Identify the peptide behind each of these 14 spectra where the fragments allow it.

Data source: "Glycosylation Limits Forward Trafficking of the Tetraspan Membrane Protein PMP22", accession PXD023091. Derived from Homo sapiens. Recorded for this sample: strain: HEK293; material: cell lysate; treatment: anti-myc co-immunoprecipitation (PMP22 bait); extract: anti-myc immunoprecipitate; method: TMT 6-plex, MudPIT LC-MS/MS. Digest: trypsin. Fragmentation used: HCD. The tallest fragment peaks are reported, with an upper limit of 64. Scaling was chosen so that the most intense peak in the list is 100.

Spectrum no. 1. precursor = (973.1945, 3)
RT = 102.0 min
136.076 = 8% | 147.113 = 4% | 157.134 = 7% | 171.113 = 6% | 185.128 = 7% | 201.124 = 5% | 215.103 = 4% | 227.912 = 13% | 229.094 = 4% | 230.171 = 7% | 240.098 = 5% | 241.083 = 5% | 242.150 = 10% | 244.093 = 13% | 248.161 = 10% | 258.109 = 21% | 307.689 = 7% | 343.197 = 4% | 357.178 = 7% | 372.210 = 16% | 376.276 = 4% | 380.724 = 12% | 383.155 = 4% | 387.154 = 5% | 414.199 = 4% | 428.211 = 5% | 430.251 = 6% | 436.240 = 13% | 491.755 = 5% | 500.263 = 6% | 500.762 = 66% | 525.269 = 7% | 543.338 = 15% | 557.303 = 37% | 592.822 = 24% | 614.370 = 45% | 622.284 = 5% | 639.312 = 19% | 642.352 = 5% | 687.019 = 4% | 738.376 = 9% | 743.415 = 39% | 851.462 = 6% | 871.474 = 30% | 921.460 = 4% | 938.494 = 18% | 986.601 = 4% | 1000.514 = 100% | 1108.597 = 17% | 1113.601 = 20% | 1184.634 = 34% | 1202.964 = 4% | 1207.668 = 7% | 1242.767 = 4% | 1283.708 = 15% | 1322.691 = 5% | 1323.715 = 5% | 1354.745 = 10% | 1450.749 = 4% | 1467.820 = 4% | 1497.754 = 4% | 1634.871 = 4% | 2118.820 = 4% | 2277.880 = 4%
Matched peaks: no ion series assigned
Rank 1: no confident match

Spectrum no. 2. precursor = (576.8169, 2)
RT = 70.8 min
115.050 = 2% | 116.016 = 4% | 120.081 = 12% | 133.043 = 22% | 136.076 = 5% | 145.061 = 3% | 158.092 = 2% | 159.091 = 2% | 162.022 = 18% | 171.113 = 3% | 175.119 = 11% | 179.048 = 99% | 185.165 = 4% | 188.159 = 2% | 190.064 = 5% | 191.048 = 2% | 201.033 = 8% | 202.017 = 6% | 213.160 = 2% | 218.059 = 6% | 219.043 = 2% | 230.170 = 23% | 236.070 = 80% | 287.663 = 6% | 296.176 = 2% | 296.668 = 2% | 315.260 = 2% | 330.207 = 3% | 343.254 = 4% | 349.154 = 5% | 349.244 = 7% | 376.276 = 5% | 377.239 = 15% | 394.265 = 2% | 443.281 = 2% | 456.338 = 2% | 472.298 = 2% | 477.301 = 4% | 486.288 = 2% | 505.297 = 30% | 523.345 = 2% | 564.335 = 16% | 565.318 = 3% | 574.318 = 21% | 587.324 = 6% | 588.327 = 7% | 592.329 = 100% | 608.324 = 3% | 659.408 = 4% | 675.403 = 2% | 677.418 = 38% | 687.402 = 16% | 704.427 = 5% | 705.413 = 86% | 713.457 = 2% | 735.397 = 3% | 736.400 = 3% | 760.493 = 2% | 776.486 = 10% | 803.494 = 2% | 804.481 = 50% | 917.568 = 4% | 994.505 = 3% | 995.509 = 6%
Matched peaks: y1 = 179.048, y2 = 236.070, y3 = 349.154, b1 = 377.239, b2 = 505.297, b3 = 592.329, b4 = 705.413, b5 = 804.481, b6 = 917.568, y2-H2O = 218.059, b3-H2O = 574.318, b4-H2O = 687.402, a1 = 349.244, a2 = 477.301, a3 = 564.335, a4 = 677.418, a5 = 776.486, IG internal = 171.113, IV-CO internal = 185.165, IV internal = 213.160, immonium F = 120.081, immonium C(cam) = 133.043, tag ion = 230.170
Rank 1: (+229.16)-FQSIVIGC(+57.02), near certain

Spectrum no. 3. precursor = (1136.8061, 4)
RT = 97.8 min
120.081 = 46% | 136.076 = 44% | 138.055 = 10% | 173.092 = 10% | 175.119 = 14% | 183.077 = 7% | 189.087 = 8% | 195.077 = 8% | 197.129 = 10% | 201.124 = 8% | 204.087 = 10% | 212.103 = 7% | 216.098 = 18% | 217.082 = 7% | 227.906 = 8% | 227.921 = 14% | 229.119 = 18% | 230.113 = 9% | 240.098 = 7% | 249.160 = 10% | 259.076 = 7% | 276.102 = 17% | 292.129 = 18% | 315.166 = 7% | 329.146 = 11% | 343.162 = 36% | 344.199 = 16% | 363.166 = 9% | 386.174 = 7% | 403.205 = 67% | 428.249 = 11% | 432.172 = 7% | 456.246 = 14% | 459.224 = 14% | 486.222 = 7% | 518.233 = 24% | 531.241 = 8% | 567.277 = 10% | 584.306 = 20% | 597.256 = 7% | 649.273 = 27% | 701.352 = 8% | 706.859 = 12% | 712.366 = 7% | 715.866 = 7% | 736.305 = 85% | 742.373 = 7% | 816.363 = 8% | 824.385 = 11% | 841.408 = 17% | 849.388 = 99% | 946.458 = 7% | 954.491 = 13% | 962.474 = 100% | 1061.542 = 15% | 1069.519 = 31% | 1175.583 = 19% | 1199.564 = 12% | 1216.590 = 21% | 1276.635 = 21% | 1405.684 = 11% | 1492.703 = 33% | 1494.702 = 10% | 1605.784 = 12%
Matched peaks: y1 = 175.119, y3 = 403.205, y4 = 518.233, y5 = 649.273, y6 = 736.305, y7 = 849.388, y8 = 962.474, y9 = 1061.542, y10 = 1175.583, y11 = 1276.635, y12 = 1405.684, y13 = 1492.703, y14 = 1605.784, y3-NH3 = 386.174, TA internal = 173.092, SE-CO internal = 189.087, LS internal = 201.124, QT-H2O internal = 212.103, SQ internal = 216.098, SE internal = 217.082, ID internal = 229.119, QT internal = 230.113, QM(+15.99) internal = 276.102, YQ internal = 292.129, TNV internal = 315.166, QAE internal = 329.146, YQA internal = 363.166, TNVI internal = 428.249, SETN internal = 432.172, QEID internal = 486.222, immonium F = 120.081, immonium Y = 136.076
Rank 1: (+229.16)-NLQQEIDFLTALYQAELSQM(+15.99)QTQISETNVILSMDNNR, very likely

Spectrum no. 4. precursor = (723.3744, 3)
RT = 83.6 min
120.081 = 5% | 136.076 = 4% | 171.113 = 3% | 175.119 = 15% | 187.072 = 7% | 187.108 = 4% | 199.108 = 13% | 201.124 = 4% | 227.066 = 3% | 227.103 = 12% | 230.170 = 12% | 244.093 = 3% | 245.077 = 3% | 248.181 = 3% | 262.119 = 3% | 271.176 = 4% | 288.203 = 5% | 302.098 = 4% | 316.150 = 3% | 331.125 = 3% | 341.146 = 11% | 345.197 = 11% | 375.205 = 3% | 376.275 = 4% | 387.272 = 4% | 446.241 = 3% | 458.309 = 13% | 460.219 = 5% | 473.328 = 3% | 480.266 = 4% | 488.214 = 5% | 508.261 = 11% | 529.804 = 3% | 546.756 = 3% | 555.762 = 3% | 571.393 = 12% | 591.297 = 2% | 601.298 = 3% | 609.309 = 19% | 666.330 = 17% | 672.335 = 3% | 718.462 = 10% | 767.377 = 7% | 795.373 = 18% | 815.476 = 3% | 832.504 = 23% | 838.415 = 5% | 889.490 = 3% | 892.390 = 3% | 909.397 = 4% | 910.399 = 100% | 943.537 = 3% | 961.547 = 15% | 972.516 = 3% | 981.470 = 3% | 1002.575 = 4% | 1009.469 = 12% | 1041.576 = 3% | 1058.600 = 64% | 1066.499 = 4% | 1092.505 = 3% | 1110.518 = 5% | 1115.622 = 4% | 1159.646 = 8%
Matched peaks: y1 = 175.119, y2 = 288.203, y3 = 387.272, y4 = 458.309, y5 = 571.393, y6 = 718.462, y7 = 832.504, y8 = 961.547, y9 = 1058.600, y9++ = 529.804, y10 = 1159.646, b1 = 345.197, b2 = 508.261, b3 = 609.309, b4 = 666.330, b5 = 795.373, b6 = 910.399, b7 = 1009.469, b8 = 1110.518, y2-NH3 = 271.176, y7-NH3 = 815.476, y9-NH3 = 1041.576, b3-H2O = 591.297, b6-H2O = 892.390, b8-H2O = 1092.505, a2 = 480.266, a5 = 767.377, a7 = 981.470, AV internal = 171.113, GE internal = 187.072, TP internal = 199.108, VT internal = 201.124, ED-H2O internal = 227.066, PQ(+0.98) internal = 227.103, Q(+0.98)N internal = 244.093, ED internal = 245.077, NF internal = 262.119, GED internal = 302.098, DVT internal = 316.150, PQ(+0.98)N internal = 341.146, NFL internal = 375.205, NFLA internal = 446.241, PQ(+0.98)NF internal = 488.214, PQ(+0.98)NFL internal = 601.298, PQ(+0.98)NFLA internal = 672.335, immonium F = 120.081, immonium Y = 136.076, tag ion = 230.170
Rank 1: (+229.16)-DYTGEDVTPQ(+0.98)NFLAVLR, near certain

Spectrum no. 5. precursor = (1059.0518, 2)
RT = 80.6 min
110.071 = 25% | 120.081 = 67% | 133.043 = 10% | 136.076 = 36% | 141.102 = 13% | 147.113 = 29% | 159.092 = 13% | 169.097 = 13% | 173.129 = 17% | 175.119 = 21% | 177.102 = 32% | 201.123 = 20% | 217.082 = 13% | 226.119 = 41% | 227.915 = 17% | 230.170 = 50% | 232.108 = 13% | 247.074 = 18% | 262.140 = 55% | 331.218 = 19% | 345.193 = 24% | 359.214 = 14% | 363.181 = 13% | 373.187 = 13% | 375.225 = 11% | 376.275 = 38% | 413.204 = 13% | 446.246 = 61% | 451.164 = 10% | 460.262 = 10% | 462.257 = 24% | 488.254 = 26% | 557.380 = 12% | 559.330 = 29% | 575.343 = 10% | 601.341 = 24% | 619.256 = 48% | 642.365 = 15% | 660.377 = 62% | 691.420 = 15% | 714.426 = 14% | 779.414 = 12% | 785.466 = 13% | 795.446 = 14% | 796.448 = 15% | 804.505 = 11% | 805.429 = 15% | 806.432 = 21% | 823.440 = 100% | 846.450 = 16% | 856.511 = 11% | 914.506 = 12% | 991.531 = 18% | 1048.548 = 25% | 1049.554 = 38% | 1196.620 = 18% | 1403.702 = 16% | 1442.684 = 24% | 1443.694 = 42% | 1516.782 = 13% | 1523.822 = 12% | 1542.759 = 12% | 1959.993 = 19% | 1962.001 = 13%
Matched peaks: y1 = 175.119, y5 = 557.380, y7 = 846.450, y12 = 1403.702, y13 = 1516.782, b1 = 359.214, b2 = 488.254, b3 = 601.341, b4 = 714.426, b5 = 785.466, b6 = 914.506, y14-H2O++ = 806.432, a1 = 331.218, a2 = 460.262, immonium C(cam) = 133.043, tag ion = 230.170
Rank 1: (+229.16)-EELIAELQ(+0.98)DC(+57.02)EGLIVR, very likely

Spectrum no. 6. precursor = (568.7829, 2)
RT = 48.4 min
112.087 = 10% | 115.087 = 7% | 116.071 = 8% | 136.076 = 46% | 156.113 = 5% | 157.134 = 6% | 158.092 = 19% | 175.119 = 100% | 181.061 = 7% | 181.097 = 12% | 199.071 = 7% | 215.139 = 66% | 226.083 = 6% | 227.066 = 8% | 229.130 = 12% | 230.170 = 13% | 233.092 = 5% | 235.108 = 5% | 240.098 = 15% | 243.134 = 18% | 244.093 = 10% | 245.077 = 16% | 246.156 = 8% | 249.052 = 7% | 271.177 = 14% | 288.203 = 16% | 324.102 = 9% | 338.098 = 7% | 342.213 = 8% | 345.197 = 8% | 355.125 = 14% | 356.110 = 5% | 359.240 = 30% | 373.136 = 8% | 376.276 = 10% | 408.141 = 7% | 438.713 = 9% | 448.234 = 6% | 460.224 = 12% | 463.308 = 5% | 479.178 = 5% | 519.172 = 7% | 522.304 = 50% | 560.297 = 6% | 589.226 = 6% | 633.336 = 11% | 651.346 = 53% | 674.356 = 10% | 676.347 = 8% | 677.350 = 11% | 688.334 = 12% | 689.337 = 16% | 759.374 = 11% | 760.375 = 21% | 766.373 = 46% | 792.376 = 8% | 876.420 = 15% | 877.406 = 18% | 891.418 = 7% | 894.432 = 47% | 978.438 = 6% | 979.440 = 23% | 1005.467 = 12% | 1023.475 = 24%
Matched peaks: y1 = 175.119, y2 = 246.156, y4 = 448.234, y6 = 676.347, b1 = 345.197, b2 = 460.224, b4 = 688.334, b5 = 759.374, y1-NH3 = 158.092, y2-NH3 = 229.130, immonium R-NH3 = 112.087, tag ion = 230.170, y6 13C = 677.350, b4 13C = 689.337, b5 13C = 760.375
Rank 1: (+229.16)-DDVEAMAR via the M+1 peak, very likely

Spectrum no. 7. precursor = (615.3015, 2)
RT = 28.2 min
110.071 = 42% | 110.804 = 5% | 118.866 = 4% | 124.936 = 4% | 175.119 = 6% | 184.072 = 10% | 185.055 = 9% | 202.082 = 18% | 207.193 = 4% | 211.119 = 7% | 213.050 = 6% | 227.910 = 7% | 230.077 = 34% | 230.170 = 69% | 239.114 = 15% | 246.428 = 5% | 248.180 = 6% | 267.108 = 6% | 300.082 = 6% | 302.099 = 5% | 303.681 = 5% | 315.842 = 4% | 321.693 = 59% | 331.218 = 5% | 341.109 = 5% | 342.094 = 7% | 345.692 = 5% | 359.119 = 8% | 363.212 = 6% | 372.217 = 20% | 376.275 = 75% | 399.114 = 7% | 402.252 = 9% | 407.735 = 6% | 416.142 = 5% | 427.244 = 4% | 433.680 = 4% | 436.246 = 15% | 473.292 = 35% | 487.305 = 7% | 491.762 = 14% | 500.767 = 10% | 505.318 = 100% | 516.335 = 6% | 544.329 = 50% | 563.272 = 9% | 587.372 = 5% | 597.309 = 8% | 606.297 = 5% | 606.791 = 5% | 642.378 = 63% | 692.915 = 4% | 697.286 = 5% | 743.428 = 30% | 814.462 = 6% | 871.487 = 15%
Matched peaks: y1 = 376.275, y2 = 505.318, y3 = 642.378, y4 = 743.428, y4++ = 372.217, y5 = 814.462, y5++ = 407.735, y6 = 871.487, y6++ = 436.246, y7++ = 500.767, b2 = 230.077, b3 = 359.119, b4 = 416.142, y2-H2O = 487.305, y4-H2O++ = 363.212, y6-H2O++ = 427.244, y7-H2O++ = 491.762, b2-NH3 = 213.050, b3-H2O = 341.109, b3-NH3 = 342.094, b4-NH3 = 399.114, a2 = 202.082, precursor-H2O++ = 606.297, precursor-NH3++ = 606.791, TH-CO internal = 211.119, TH internal = 239.114, HE internal = 267.108, DEG internal = 302.099, immonium H = 110.071, tag ion = 230.170
Rank 1: NDEGATHEK(+229.16), near certain

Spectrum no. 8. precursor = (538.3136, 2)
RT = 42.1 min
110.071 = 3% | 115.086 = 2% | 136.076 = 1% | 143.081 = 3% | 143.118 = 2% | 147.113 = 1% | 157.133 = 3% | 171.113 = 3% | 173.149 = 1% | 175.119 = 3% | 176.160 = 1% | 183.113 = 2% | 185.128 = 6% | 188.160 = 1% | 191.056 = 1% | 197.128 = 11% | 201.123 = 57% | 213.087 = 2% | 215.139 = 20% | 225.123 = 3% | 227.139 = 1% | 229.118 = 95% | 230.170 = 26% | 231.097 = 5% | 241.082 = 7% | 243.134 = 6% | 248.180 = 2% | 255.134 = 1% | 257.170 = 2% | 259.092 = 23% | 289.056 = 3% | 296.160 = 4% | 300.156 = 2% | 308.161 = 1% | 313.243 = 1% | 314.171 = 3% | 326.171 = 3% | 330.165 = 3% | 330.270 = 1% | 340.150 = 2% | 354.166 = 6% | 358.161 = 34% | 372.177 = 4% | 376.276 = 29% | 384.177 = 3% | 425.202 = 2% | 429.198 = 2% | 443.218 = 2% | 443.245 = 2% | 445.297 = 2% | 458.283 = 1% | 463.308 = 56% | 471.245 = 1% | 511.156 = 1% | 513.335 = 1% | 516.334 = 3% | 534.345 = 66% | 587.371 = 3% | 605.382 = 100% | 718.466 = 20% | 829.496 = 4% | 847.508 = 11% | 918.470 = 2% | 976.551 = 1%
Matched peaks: y1 = 376.276, y2 = 463.308, y3 = 534.345, y4 = 605.382, y5 = 718.466, y6 = 847.508, y7 = 976.551, b2 = 229.118, b3 = 358.161, b4 = 471.245, y2-H2O = 445.297, y3-H2O = 516.334, y4-H2O = 587.371, y6-H2O = 829.496, b3-H2O = 340.150, a2 = 201.123, a3 = 330.165, AA-CO internal = 115.086, AA internal = 143.081, IA-CO internal = 157.133, IA internal = 185.128, EI-CO internal = 215.139, EI-H2O internal = 225.123, EE-CO internal = 231.097, EE-H2O internal = 241.082, EI internal = 243.134, EE internal = 259.092, EIA-H2O internal = 296.160, EIA internal = 314.171, EEI-H2O internal = 354.166, EEI internal = 372.177, tag ion = 230.170
Rank 1: VEEIAASK(+229.16), near certain

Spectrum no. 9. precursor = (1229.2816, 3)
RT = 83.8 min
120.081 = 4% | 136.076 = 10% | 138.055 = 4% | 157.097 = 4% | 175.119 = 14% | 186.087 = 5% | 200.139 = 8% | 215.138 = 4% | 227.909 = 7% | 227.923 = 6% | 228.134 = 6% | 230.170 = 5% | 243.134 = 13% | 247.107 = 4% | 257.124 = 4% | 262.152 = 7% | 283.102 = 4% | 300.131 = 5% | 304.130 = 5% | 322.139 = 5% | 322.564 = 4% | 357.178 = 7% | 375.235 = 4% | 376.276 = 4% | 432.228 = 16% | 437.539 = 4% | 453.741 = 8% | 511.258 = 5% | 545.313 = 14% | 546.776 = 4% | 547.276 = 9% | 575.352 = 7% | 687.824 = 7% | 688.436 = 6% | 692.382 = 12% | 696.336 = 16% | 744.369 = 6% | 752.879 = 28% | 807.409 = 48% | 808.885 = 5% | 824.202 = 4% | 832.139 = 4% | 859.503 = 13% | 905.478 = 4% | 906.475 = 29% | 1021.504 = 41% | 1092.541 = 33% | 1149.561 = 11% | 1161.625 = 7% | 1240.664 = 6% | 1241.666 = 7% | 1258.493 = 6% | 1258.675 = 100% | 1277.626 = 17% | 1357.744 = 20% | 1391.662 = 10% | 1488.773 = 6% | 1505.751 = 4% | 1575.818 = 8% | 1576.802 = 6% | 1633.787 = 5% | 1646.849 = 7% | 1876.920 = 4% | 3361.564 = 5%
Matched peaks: y1 = 175.119, y2 = 262.152, y3 = 375.235, y5 = 575.352, y6 = 688.436, y8 = 859.503, y11 = 1161.625, y12 = 1258.675, y13 = 1357.744, y14 = 1488.773, y15 = 1575.818, y16 = 1646.849, b2 = 432.228, b3 = 545.313, b4 = 692.382, b5 = 807.409, b6 = 906.475, b7 = 1021.504, b8 = 1092.541, b9 = 1149.561, b10 = 1277.626, b11 = 1391.662, b13 = 1633.787, y12-H2O = 1240.664, GQ internal = 186.087, NL-CO internal = 200.139, LE-CO internal = 215.138, NL internal = 228.134, LE internal = 243.134, AGQ internal = 257.124, GQN internal = 300.131, YAS-H2O internal = 304.130, YAS internal = 322.139, NLE internal = 357.178, immonium F = 120.081, immonium Y = 136.076, tag ion = 230.170, y12-H2O 13C = 1241.666
Rank 1: (+229.16)-SDIFDVDAGQNLELEYASMVPSSQGNLSILSR via the M+1 peak, near certain

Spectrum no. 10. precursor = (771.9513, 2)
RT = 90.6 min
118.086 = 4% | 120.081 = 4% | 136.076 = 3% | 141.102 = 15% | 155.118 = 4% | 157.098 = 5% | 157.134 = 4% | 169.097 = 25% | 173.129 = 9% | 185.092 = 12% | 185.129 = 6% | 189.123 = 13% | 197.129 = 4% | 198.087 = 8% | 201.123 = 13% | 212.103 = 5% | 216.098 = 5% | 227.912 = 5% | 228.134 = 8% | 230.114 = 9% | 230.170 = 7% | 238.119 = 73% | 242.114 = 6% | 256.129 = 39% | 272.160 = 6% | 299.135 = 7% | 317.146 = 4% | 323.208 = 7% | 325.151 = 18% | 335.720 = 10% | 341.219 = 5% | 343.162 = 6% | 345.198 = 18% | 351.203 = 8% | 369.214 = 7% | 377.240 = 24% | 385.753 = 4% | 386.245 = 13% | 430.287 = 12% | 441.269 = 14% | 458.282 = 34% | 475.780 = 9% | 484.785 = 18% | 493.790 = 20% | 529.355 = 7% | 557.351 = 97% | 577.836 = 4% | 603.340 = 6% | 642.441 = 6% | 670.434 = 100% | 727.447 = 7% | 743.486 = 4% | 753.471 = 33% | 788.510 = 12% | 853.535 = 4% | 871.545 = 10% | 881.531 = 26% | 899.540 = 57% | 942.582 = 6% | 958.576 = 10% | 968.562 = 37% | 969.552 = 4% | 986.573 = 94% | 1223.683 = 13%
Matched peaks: y1 = 118.086, y2 = 189.123, b1 = 345.198, b2 = 458.282, b3 = 557.351, b4 = 670.434, b6 = 899.540, b7 = 986.573, b5-H2O = 753.471, b6-H2O = 881.531, b7-H2O = 968.562, b7-NH3 = 969.552, b10-H2O = 1223.683, a2 = 430.287, a3 = 529.355, a4 = 642.441, a6 = 871.545, a7 = 958.576, PA-CO internal = 141.102, SP-CO internal = 157.098, LA-CO internal = 157.134, PA internal = 169.097, SL-CO internal = 173.129, SP internal = 185.092, LA internal = 185.129, QS-H2O internal = 198.087, SL internal = 201.123, TQ-H2O internal = 212.103, QS internal = 216.098, TQ internal = 230.114, SPA-H2O internal = 238.119, SPA internal = 256.129, ASL internal = 272.160, TQS-H2O internal = 299.135, TQS internal = 317.146, SPAS internal = 343.162, PASL internal = 369.214, tag ion = 230.170
Rank 1: (+229.16)-DIVLTQSPASLAV, near certain

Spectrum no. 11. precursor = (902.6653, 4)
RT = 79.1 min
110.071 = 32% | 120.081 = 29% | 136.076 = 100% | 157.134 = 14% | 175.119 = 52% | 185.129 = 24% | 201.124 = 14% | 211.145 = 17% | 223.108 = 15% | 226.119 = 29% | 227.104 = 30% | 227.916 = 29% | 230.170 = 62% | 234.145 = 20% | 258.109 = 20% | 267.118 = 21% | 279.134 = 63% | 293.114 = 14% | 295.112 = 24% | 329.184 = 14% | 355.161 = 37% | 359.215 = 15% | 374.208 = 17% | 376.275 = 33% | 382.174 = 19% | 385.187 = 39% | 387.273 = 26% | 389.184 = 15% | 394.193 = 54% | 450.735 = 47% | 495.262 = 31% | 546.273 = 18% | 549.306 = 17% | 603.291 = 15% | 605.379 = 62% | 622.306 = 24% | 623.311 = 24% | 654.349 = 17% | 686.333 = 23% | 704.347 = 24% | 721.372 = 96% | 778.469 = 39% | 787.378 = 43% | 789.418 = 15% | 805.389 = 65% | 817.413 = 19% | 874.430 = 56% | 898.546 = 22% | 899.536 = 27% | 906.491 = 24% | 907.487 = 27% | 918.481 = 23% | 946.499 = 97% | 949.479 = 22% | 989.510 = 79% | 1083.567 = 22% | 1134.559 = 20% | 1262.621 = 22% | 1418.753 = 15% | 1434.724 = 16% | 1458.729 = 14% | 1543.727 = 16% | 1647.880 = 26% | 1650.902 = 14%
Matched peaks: y1 = 175.119, y5 = 605.379, y8 = 946.499, y9 = 1083.567, y13 = 1543.727, b3 = 546.273, b4 = 603.291, b5 = 704.347, b6 = 805.389, b7 = 918.481, b8 = 989.510, b5-H2O = 686.333, b6-H2O = 787.378, immonium H = 110.071, immonium F = 120.081, immonium Y = 136.076, tag ion = 230.170
Rank 1: (+229.16)-SNDGTTLAIASSYMYEMDDTEHPEDGIFIR, very likely

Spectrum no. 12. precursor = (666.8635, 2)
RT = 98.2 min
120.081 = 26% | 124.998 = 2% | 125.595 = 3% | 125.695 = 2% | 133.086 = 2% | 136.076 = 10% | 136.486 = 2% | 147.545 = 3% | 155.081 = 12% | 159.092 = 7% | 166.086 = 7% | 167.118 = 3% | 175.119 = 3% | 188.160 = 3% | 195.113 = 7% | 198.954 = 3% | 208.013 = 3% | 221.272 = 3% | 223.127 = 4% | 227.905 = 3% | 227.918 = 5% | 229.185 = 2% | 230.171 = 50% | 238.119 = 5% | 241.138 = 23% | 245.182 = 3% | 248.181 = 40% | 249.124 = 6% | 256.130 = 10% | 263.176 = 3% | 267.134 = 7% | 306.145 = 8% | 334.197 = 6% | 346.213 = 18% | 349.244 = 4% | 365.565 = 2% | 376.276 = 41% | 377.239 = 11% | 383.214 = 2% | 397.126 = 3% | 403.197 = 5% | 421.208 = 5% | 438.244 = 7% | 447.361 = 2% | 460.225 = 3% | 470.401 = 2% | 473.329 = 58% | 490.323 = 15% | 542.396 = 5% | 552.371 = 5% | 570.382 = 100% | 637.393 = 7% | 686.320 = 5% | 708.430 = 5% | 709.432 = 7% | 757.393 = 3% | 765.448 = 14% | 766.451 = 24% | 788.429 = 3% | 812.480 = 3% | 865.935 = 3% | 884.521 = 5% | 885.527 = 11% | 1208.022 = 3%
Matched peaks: y1 = 166.086, y2 = 267.134, y4 = 421.208, b1 = 377.239, b2 = 490.323, b3 = 637.393, b4 = 708.430, b5 = 765.448, y2-H2O = 249.124, y3-H2O = 306.145, y4-H2O = 403.197, a1 = 349.244, immonium F = 120.081, tag ion = 230.171
Rank 1: (+229.16)-FLFAGFPGTF, near certain

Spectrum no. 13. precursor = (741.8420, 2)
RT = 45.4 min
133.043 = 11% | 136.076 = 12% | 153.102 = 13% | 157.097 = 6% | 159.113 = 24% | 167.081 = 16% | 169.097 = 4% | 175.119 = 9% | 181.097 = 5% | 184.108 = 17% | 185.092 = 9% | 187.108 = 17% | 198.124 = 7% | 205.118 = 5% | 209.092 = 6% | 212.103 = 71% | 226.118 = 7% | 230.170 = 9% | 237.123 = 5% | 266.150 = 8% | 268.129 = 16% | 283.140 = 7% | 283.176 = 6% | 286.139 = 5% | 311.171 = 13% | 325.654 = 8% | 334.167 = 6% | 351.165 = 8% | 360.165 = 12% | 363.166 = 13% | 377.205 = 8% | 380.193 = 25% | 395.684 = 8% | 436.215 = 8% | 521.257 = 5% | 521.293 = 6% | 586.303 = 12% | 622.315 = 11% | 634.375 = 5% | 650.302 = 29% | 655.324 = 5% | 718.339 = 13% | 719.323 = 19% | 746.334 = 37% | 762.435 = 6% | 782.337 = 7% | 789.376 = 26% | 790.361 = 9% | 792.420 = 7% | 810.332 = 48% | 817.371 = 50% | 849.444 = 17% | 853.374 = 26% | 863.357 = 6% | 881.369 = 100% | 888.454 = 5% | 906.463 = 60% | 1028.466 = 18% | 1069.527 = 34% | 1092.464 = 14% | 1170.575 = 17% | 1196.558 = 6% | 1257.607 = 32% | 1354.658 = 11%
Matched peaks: y2 = 205.118, b1 = 377.205, b3 = 521.257, b4 = 650.302, b5 = 810.332, b6 = 881.369, b8 = 1092.464, y2-H2O = 187.108, b4-CH4SO = 586.303, b5-CH4SO = 746.334, b6-CH4SO = 817.371, b6-H2O = 863.357, b8-CH4SO = 1028.466, a5 = 782.337, a6 = 853.374, APN internal = 283.140, PNV internal = 311.171, immonium C(cam) = 133.043, tag ion = 230.170
Rank 1: (+229.16)-M(+15.99)SGEC(+57.02)APNVSVS, near certain

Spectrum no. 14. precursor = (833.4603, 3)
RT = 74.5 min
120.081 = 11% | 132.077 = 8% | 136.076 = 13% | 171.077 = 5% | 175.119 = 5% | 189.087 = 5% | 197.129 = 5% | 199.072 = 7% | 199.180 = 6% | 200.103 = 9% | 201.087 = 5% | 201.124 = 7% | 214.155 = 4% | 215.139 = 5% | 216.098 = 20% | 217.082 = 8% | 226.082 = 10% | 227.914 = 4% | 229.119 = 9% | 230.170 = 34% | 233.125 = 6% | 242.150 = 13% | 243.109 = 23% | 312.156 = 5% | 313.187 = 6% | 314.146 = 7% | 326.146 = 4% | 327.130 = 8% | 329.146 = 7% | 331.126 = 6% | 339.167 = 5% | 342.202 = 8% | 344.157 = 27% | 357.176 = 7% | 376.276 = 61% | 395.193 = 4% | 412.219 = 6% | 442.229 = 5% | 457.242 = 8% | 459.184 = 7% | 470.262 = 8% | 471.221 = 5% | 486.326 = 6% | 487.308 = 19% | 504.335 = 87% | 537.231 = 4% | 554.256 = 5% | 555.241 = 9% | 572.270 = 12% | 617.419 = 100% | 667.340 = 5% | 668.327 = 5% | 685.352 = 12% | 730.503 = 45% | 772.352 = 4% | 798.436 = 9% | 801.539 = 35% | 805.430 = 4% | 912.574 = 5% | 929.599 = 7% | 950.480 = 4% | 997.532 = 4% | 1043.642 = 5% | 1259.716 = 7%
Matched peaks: y1 = 376.276, y2 = 504.335, y3 = 617.419, y4 = 730.503, y5 = 801.539, y6 = 929.599, y7 = 1043.642, y9 = 1259.716, b2 = 216.098, b3 = 344.157, b4 = 457.242, b5 = 572.270, b6 = 685.352, b7 = 798.436, b9 = 997.532, y2-H2O = 486.326, y2-NH3 = 487.308, y6-NH3 = 912.574, b2-NH3 = 199.072, b3-H2O = 326.146, b3-NH3 = 327.130, b5-H2O = 554.256, b5-NH3 = 555.241, b6-H2O = 667.340, b6-NH3 = 668.327, SE-CO internal = 189.087, QA internal = 200.103, AE internal = 201.087, IS internal = 201.124, QI-CO internal = 214.155, SE internal = 217.082, ID internal = 229.119, QI internal = 242.150, NQ internal = 243.109, LQA internal = 313.187, NQA internal = 314.146, QAE internal = 329.146, SEN internal = 331.126, IDL internal = 342.202, QID internal = 357.176, LQAE internal = 442.229, SENQ internal = 459.184, QIDL internal = 470.262, NQID internal = 471.221, tag ion = 230.170
Rank 1: TNQIDLLQAEISENQAIIQK(+229.16), near certain